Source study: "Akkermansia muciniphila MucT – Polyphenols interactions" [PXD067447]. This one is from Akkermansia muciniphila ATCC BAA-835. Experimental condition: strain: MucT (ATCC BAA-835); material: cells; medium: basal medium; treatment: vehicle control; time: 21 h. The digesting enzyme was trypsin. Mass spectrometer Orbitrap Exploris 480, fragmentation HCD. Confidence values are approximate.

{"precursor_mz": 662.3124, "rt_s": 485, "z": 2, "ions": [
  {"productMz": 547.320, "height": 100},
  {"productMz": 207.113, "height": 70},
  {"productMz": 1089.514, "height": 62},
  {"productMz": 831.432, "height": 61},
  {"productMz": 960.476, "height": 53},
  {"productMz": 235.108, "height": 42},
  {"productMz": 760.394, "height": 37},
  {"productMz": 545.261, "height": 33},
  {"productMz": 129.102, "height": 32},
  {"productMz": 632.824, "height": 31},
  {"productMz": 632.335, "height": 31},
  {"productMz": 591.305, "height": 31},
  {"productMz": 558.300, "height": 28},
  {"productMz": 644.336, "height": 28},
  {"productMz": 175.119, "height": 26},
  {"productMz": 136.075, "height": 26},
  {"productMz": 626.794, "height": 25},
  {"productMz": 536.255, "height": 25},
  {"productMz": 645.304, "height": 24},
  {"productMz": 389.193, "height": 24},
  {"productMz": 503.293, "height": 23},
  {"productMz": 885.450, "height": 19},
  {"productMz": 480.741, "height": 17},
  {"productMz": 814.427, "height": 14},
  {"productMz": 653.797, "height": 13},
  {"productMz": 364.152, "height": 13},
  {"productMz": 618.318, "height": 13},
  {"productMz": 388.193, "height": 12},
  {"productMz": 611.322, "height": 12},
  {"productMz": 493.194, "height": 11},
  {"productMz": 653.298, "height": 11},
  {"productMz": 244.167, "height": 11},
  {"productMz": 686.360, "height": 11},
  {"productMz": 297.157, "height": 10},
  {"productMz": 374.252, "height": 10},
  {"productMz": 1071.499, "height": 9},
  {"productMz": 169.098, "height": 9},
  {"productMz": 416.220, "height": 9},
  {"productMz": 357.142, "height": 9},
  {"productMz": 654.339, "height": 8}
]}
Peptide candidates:
1) AYEEAQEEKAR | 99%
Modifications: none; Theoretical neutral mass: 1322.6103 Da; Precursor error: -0.0 ppm; Intensity explained: 58%; Backbone bonds with an ion: 9 of 10; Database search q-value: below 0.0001; Source protein: Peptidase M60 domain-containing protein (Amuc_1514, B2ULE8); Protein positions: 101-111
Peak assignments:
y1 175.119
y3 374.252
y4 503.293
y5 632.335
y6 760.394
y7 831.432
y7²⁺ 416.220
y8 960.476
y8²⁺ 480.741
y9 1089.514
y9²⁺ 545.261
y10²⁺ 626.794
b2 235.108
b3 364.152
b4 493.194
y9-H2O 1071.499
y9-H2O²⁺ 536.255
a2 207.113
prec-NH3²⁺ 653.797
imm Y 136.075